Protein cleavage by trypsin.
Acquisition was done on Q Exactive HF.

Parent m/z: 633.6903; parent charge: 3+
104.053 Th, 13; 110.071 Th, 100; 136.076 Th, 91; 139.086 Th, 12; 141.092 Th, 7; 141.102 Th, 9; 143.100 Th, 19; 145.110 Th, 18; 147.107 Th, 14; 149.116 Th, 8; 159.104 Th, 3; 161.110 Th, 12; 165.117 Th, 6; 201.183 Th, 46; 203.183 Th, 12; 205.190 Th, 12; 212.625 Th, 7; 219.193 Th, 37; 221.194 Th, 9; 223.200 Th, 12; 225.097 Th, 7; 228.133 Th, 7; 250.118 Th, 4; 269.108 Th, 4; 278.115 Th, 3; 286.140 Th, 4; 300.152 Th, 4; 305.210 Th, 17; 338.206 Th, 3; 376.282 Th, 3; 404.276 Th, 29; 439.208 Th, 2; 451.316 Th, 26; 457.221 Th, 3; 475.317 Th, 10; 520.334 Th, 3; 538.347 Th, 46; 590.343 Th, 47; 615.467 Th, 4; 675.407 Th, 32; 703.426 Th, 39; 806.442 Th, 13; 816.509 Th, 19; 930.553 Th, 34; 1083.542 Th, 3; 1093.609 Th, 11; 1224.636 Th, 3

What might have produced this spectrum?
[iTRAQ8plex]-VADLLNYMHSK[iTRAQ8plex]
Reliability: confident, 99%
Close rivals: nothing close

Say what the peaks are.
104.05 = immonium M, 110.07 = immonium H, 136.08 = immonium Y, 225.10 = internal-HS, 228.13 = internal-LN, 250.12 = internal-NY-CO, 278.12 = internal-NY, 300.15 = internal-ADL, 305.21 = cleaved tag, 338.21 = y3++, 376.28 = a1, 404.28 = b1, 451.32 = y1, 475.32 = b2, 520.33 = y2-H2O, 538.35 = y2, 590.34 = b3, 675.41 = y3, 703.43 = b4, 806.44 = y4, 816.51 = b5, 930.55 = b6, 1083.54 = y6, 1093.61 = b7

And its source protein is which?
Glyceraldehyde-3-phosphate dehydrogenase (A0A3Q1FAW6), residues 324 to 334; the same sequence is also encoded elsewhere (other genes: 1).